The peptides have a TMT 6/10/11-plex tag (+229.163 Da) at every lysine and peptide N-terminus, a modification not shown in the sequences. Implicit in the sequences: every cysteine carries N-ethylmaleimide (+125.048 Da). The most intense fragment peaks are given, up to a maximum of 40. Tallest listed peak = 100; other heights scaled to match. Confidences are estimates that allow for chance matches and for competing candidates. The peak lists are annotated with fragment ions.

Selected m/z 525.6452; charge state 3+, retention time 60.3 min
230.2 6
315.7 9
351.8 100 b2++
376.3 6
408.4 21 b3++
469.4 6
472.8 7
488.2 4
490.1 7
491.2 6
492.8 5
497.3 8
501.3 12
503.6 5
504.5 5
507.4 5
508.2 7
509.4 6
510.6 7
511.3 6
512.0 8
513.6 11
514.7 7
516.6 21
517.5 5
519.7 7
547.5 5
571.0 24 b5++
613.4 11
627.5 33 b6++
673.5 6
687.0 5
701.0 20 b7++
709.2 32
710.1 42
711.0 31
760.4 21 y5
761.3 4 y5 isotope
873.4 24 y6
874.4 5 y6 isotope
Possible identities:
1. KDIPCIFR (0.99)
Modifications: only the fixed ones
Elemental formula: C67[13C]8H121N15[15N]2O17S
Monoisotopic mass: 1573.9056 Da
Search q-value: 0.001
Protein: Serine/threonine-protein kinase MRCK alpha (Cdc42bpa, Q3UU96)
Residues: 1144-1151
Taxon: Mus musculus

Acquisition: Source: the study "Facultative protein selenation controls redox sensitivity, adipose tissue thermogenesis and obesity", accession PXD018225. Sample source (organism): Mus musculus. The protein sample was treated with trypsin for digestion. Which instrument and fragmentation? LTQ Orbitrap Velos and CID. Fragment m/z values are accurate only to about 0.5.